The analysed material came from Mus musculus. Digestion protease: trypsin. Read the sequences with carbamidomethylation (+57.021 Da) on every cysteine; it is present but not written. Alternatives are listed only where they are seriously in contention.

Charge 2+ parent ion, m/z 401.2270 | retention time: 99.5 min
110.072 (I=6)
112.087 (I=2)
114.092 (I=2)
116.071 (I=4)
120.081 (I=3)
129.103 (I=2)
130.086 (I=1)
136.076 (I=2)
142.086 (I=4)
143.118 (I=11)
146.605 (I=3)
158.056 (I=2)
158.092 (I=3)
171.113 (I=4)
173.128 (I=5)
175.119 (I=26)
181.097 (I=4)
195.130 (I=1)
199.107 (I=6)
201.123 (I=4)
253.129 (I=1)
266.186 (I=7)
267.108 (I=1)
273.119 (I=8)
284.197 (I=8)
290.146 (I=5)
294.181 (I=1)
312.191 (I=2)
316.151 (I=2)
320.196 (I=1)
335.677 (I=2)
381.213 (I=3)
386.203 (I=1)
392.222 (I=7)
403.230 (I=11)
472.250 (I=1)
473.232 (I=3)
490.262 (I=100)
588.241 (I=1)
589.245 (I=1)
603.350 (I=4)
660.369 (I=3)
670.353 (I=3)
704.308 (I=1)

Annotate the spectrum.
| m/z | ion |
|---|---|
| 175.119 | y1 +R |
| 290.146 | y2 +D |
| 403.230 | y3 +L |
| 490.262 | y4 +S |
| 603.350 | y5 +I |
| 660.369 | y6 +G |
| 142.086 | b1 +[Formyl]-L |
| 199.107 | b2 +G |
| 312.191 | b3 +I |
| 158.092 | y1-NH3 |
| 273.119 | y2-NH3 |
| 386.203 | y3-NH3 |
| 472.250 | y4-H2O |
| 473.232 | y4-NH3 |
| 181.097 | b2-H2O |
| 294.181 | b3-H2O |
| 381.213 | b4-H2O |
| 114.092 | a1 |
| 171.113 | a2 |
| 284.197 | a3 |
| 392.222 | precursor-H2O²⁺ |
| 173.128 | int(IS-CO) |
| 201.123 | int(IS) |
| 316.151 | int(SLD) |
| 112.087 | R-NH3 immonium |

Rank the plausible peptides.
[Formyl]-LGISLDR (confidence 90%)

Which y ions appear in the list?
y1, y2, y3, y4, y5 and y6.